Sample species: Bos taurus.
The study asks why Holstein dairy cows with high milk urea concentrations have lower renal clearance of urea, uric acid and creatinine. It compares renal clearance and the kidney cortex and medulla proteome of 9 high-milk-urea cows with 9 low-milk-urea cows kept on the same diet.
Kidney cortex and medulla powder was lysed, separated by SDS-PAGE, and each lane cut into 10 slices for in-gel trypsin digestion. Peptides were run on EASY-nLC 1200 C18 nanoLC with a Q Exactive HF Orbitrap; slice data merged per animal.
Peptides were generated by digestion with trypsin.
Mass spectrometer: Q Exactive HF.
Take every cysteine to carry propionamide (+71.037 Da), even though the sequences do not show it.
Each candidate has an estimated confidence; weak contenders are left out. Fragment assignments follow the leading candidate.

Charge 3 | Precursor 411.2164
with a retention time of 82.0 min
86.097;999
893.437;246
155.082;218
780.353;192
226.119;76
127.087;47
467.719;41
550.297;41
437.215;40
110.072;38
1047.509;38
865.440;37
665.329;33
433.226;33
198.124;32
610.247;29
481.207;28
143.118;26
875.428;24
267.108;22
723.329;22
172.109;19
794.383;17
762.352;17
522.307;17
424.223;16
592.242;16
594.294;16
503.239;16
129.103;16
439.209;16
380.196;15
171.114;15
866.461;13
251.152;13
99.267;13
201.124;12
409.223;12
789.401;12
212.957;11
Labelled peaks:
y4	594.294
y5 +E	723.329
y6 +G	780.353
y7^2 +P	439.209
y9 +GL	1047.509
y6-H2O	762.352
imm L/I	86.097
ID: LAGLPGEYQQR
Confidence: 0.85
Next best: none
Modifications: none; Elemental formula: C54H86N16O17; Calculated monoisotopic mass: 1230.6357 Da; Share of listed intensity explained: 51%; Species: Bos taurus; Stretches of unproven order: L1-A2, G3-L4, Y8-R11